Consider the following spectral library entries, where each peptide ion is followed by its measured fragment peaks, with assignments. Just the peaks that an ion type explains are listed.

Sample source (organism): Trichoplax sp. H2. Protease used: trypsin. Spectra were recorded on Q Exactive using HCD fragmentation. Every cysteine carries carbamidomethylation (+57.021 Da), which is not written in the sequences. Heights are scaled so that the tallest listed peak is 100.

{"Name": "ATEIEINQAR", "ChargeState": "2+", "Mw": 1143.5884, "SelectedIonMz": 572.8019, "m_z": [84.045, 86.097, 101.071, 102.055, 145.097, 155.081, 173.092, 175.119, 246.157, 284.123, 302.134, 488.257, 601.339, 730.382, 843.461, 972.518], "h": [39, 100, 73, 35, 40, 45, 48, 42, 8, 37, 12, 22, 31, 61, 29, 10], "assignment": ["Imm-E-H2O", "Imm-L/I", "Imm-Q", "Imm-E", "a_2", "b_2-H2O", "b_2", "y_1", "y_2", "b_3-H2O", "b_3", "y_4", "y_5", "y_6", "y_7", "y_8"]}
Reliability: firm

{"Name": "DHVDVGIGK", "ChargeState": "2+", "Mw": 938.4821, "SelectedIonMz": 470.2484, "m_z": [72.081, 84.081, 86.097, 110.071, 129.102, 130.086, 147.113, 204.134, 225.098, 235.081, 253.093, 327.203, 334.158, 352.157, 374.240, 412.735, 456.286, 467.186, 473.310, 588.326, 623.275, 687.407], "h": [49, 33, 100, 7, 48, 9, 46, 36, 22, 6, 56, 12, 6, 7, 7, 10, 5, 8, 7, 7, 7, 21], "assignment": ["Imm-V", "Imm-K-NH3", "Imm-L/I", "Imm-H", "y_1-H2O", "y_1-NH3", "y_1", "y_2", "a_2", "b_2-H2O", "b_2", "VGIG internal", "b_3-H2O", "b_3", "y_4", "y_8++", "y_5-NH3", "b_4", "y_5", "y_6", "b_6", "y_7"]}
Reliability: firm